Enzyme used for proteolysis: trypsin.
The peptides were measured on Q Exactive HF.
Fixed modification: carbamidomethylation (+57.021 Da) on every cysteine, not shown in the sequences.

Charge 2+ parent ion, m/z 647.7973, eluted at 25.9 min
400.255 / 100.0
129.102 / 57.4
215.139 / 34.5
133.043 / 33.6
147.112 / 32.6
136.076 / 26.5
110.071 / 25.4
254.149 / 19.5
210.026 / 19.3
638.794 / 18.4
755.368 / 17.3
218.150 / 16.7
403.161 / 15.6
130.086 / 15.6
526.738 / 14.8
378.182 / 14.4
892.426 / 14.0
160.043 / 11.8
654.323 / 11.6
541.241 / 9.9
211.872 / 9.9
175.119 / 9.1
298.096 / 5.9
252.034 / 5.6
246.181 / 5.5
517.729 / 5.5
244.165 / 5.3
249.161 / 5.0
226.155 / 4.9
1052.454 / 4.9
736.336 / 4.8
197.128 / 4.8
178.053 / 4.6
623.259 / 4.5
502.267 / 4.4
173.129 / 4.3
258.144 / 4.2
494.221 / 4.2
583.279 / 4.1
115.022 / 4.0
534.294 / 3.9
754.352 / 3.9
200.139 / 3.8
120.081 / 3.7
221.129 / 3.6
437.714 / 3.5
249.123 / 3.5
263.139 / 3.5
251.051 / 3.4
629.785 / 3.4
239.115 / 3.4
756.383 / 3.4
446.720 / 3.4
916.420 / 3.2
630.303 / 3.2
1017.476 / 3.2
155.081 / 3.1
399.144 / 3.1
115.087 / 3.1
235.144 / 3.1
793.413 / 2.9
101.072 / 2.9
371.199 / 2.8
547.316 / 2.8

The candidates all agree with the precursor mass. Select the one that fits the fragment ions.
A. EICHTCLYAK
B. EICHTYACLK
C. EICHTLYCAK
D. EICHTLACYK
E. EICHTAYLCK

Answer: C
Matched b and y ion counts: 10 for A, 9 for B, 13 for C, 11 for D and 9 for E.

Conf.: confident
Fragment assignments: 110.071 -> imm. H, 129.102 -> y1-H2O, 130.086 -> y1-NH3, 133.043 -> imm. C(cam), 136.076 -> imm. Y, 147.112 -> y1, 200.139 -> y2-H2O, 215.139 -> a2, 218.150 -> y2, 239.115 -> internal HT, 298.096 -> internal CH, 378.182 -> y3, 399.144 -> internal CHT, 403.161 -> b3, 437.714 -> y7-H2O^2, 446.720 -> y7^2, 517.729 -> y8-H2O^2, 526.738 -> y8^2, 541.241 -> y4, 583.279 -> y9^2, 623.259 -> b5-H2O, 638.794 -> parent-H2O^2, 654.323 -> y5, 736.336 -> b6-H2O, 754.352 -> b6, 755.368 -> y6, 892.426 -> y7, 1052.454 -> y8